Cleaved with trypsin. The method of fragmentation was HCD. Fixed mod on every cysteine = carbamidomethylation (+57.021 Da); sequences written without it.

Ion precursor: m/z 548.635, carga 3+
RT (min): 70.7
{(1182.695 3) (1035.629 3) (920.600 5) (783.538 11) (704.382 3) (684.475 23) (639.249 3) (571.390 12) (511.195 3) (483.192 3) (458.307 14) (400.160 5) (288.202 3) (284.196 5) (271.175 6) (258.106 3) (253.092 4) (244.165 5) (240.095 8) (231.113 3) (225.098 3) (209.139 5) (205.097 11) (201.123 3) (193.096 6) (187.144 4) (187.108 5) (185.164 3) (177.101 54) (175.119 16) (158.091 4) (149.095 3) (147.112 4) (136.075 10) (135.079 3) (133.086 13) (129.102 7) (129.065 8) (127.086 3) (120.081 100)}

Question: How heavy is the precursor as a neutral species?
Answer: With 1.00728 as the proton mass, (m/z − 1.00728) × 3 = 1642.883 Da.

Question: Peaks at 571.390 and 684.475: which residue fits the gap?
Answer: The two peaks differ by 113.085; this matches leucine or isoleucine (L/I), residue mass 113.084.

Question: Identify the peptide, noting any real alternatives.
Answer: GFEQFDHVLLGLLR, confident, 99%

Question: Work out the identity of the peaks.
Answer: 120.081 = imm F; 177.101 = a2; 684.475 = y6; 175.119 = y1; 458.307 = y4; 571.390 = y5; 783.538 = y7; 205.097 = b2; 240.095 = EQ-H2O internal; 271.175 = y2-NH3; 920.600 = y8; 400.160 = FDH internal; 284.196 = LLG internal; 253.092 = DH internal; 158.091 = y1-NH3; 288.202 = y2; 258.106 = EQ internal; 225.098 = DH-CO internal; 1182.695 = y10; 1035.629 = y9

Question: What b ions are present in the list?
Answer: b2.

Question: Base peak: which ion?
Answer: mz=120.081; ion=imm F; description=the immonium ion of phenylalanine